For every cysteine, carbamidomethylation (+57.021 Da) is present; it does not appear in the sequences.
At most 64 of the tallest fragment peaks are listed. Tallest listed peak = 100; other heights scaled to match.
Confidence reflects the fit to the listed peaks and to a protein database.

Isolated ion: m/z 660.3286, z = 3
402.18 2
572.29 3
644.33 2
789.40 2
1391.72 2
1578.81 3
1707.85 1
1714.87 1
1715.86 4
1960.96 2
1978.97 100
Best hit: TYHWASFK[hydroxyisobutyryl]DIHTTTGK (confidence 0.35)
Measured neutral mass: 1977.964 Da
Peaks accounted for: b3 at 402.18, y14^3 at 572.29, y6 at 644.33, y13^2 at 789.40, y12 at 1391.72, y14 at 1714.87, parent at 1978.97

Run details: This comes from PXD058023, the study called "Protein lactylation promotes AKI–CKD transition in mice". Biological source: Mus musculus. The sample: material: kidney. The proteins underwent trypsin digestion. Recorded on timsTOF Pro. Multiply charged fragments may be listed at their singly charged m/z, since the data were charge-deconvoluted.